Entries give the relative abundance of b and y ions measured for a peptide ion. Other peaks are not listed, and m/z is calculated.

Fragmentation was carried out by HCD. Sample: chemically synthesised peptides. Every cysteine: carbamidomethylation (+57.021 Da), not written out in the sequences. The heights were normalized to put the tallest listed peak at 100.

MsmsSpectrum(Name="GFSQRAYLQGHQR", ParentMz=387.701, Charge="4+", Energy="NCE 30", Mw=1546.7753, peakList=[(175.12, 17, "y1"), (205.10, 11, "b2"), (220.62, 20, "y3++"), (249.13, 15, "y4++"), (303.18, 24, "y2"), (313.16, 8, "y5++"), (369.70, 7, "y6++"), (419.56, 7, "y10+++"), (440.24, 22, "y3"), (448.57, 59, "y11+++"), (497.26, 100, "y4"), (564.80, 5, "y9++"), (625.32, 50, "y5"), (628.83, 2, "y10++"), (672.35, 2, "y11++"), (738.40, 9, "y6")])

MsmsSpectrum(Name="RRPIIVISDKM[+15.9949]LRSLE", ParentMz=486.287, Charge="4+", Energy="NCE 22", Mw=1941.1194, peakList=[(148.06, 100, "y1"), (261.14, 16, "y2"), (382.70, 13, "y6++"), (393.58, 3, "b10+++"), (424.80, 5, "b7++"), (442.60, 6, "b11+++"), (446.75, 28, "y7++"), (468.31, 5, "b8++"), (504.28, 10, "y4"), (525.82, 59, "b9++"), (532.32, 3, "b13+++"), (589.87, 33, "b10++"), (599.03, 41, "b15+++"), (604.32, 5, "y10++"), (617.36, 14, "y5"), (764.40, 12, "y6")])

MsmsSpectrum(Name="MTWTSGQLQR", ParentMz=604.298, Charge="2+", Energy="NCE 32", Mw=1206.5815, peakList=[(175.12, 16, "y1"), (233.10, 16, "b2"), (303.18, 8, "y2"), (416.26, 7, "y3"), (419.17, 2, "b3"), (488.25, 2, "y8++"), (520.22, 1, "b4"), (544.32, 5, "y4"), (601.34, 32, "y5"), (688.37, 81, "y6"), (789.42, 100, "y7"), (975.50, 58, "y8"), (1076.55, 15, "y9")])

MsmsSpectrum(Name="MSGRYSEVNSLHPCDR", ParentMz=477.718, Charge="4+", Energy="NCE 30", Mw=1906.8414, peakList=[(175.12, 16, "y1"), (219.08, 2, "b2"), (274.12, 8, "y4++"), (342.65, 14, "y5++"), (442.71, 7, "y7++"), (499.73, 11, "y8++"), (547.23, 97, "y4"), (563.93, 16, "y14+++"), (592.94, 100, "y15+++"), (684.29, 27, "y5"), (797.37, 2, "y6"), (811.34, 10, "b7")])